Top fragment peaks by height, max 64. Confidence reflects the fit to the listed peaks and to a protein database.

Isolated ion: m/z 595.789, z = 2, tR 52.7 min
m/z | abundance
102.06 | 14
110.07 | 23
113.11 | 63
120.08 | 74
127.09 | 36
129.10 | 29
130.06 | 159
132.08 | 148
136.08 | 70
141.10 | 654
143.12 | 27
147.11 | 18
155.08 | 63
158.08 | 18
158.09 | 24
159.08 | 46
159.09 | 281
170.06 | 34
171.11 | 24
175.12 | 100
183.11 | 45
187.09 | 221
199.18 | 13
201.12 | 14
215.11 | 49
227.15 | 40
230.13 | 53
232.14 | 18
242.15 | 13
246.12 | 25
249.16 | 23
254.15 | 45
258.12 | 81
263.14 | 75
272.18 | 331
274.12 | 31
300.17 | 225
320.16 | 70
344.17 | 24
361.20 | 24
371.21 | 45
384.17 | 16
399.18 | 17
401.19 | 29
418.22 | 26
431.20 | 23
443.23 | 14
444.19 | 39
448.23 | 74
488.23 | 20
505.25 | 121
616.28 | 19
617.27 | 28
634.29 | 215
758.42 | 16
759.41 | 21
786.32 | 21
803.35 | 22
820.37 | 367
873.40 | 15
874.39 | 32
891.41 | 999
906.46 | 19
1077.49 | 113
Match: LWAWE(cam)SWR - 65%
Precursor neutral mass: 1189.563 Da
Marked peaks: 158.09 [y1-NH3]; 159.09 [Imm-W]; 175.12 [y1]; 230.13 [int. WA-CO]; 246.12 [int. SW-CO]; 258.12 [int. WA]; 272.18 [a2]; 274.12 [int. SW]; 300.17 [b2]; 344.17 [y2-NH3]; 361.20 [y2]; 371.21 [b3]; 431.20 [y3-NH3]; 444.19 [int. AWE(cam)]; 448.23 [y3]; 616.28 [y4-H2O]; 617.27 [y4-NH3]; 634.29 [y4]; 803.35 [y5-NH3]; 820.37 [y5]; 873.40 [y6-H2O]; 891.41 [y6]; 1077.49 [y7]

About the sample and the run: Taxon: Homo sapiens. Affinity purification–mass spectrometry to identify proteins interacting with the SARS-CoV-2 entry receptor ACE2. HEK293T cells were transfected with Flag-tagged ACE2 or Flag empty vector, lysates were immunoprecipitated with anti-FLAG beads, and the whole gel lane was analysed in two replicates per condition. The sample: strain: HEK293T; material: cell lysate; genotype: Flag-ACE2 overexpression; treatment: bait: Flag-ACE2; extract: anti-FLAG M2 immunoprecipitation, whole gel lane. Protease: trypsin. Instrument and fragmentation method: Q Exactive HF, HCD.